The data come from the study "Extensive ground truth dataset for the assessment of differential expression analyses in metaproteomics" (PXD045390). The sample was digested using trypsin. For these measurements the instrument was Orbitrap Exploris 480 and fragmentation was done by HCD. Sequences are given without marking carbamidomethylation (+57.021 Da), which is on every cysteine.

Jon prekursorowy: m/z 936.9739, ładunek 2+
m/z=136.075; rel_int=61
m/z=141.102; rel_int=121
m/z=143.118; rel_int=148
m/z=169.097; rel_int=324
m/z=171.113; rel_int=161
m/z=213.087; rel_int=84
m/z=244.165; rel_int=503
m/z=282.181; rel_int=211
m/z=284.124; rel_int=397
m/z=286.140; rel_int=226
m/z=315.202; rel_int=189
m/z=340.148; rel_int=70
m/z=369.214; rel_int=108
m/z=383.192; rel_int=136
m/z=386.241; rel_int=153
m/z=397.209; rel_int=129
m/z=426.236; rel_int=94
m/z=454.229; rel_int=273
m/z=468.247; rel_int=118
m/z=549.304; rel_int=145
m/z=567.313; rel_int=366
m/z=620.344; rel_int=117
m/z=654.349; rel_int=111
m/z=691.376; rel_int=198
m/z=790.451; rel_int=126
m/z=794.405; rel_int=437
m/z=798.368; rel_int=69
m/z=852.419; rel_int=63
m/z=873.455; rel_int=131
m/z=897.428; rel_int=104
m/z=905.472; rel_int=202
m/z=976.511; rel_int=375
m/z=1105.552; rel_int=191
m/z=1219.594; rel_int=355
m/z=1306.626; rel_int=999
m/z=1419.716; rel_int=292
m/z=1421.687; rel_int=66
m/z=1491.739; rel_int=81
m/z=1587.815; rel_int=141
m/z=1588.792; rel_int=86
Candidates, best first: {"AVDPALSNEADVAAYAAPK": "secure, 99%"}
Formula: C82H129N21O29; Calculated mass: 1871.9265 Da; Mass error: +3.6 ppm; Explained intensity: 92%; Bonds covered: 16 of 18; Order not fixed by the main ion series: A1-V2, P18-K19
Annotation: 244.165: y2, 315.202: y3, 386.241: y4, 549.304: y5, 620.344: y6, 691.376: y7, 790.451: y8, 905.472: y9, 976.511: y10, 1105.552: y11, 1219.594: y12, 1306.626: y13, 1419.716: y14, 1587.815: y16, 794.405: y16^2, 171.113: b2, 286.140: b3, 383.192: b4, 454.229: b5, 567.313: b6, 654.349: b7, 897.428: b9, 369.214: y4-NH3, 143.118: a2, 426.236: a5, 141.102: int(PA-CO), 169.097: int(PA), 213.087: int(DP), 282.181: int(PAL), 284.124: int(DPA), 397.209: int(DPAL), 136.075: imm. Y